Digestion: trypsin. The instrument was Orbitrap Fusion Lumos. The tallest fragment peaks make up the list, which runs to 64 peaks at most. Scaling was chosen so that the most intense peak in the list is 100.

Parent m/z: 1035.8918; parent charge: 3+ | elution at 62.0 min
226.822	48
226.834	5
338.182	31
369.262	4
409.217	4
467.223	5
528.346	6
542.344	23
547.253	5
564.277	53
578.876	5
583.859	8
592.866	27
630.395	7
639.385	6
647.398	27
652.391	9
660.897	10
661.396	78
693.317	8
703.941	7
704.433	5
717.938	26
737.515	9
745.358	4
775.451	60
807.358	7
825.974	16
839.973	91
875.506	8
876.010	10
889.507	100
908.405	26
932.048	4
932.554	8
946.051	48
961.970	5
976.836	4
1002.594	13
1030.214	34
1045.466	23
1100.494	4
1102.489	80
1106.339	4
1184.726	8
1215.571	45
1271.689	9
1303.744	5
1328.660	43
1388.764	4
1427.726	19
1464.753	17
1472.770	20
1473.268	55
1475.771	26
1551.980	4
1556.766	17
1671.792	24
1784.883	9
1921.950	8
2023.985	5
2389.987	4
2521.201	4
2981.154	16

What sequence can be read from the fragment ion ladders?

The neutral mass of the precursor (m/z 1035.8918, 3+) is 3104.654 Da.

y ions: C-terminus first, starting mass water plus a proton (19.018):
y2 338.182: +319.164 = maybe R + Y; order not shown
y3 467.223: +129.041 = E
y4 564.277: +97.054 = P
y5 693.317: +129.040 = E
y6 807.358: +114.041 = N
y7 908.405: +101.047 = T
y8 1045.466: +137.061 = H
y9 1102.489: +57.023 = G
y10 1215.571: +113.082 = L/I
y11 1328.660: +113.089 = L/I
y12 1427.726: +99.066 = V
y13 1556.766: +129.040 = E
y14 1671.792: +115.026 = D
y15 1784.883: +113.091 = L/I
y16 1921.950: +137.067 = H
Last y -> MH+ (whole peptide): 1183.71 = an unread stretch

b series, read from the N-terminus, starting from a proton (1.007):
b1 737.515: +736.508 = K(+304.21) with the terminal +304.21
b(n) 1184.726: +447.211 = an unread stretch

Combined: (+304.21)-K(+304.21)(447.211 Da)HLDEVLLGHTNEPE(319.164 Da). These steps give only the mass of each gap. Each L may be isoleucine.

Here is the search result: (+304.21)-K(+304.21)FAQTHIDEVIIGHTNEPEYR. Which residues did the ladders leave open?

- FAQT: calculated 447.212, observed 447.211
- YR: calculated 319.164, observed 319.164
The peptide's calculated mass is 3104.654 Da.

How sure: high
Annotation: y2 338.182, b1^2+ 369.262, internal IGHT 409.217, y3 467.223, b4^2+ 542.344, y4-NH3 547.253, y4 564.277, b5-H2O^2+ 583.859, b5^2+ 592.866, b6-H2O^2+ 652.391, b6^2+ 661.396, y5 693.317, b7^2+ 717.938, b1 737.515, b8^2+ 775.451, y6 807.358, b9^2+ 839.973, b10^2+ 889.507, y7 908.405, b11^2+ 946.051, b12^2+ 1002.594, prec-NH3^3+ 1030.214, y8 1045.466, y9 1102.489, b5 1184.726, y10 1215.571, b17^2+ 1271.689, y11 1328.660, y12 1427.726, y13 1556.766, y14 1671.792, y15 1784.883, y16 1921.950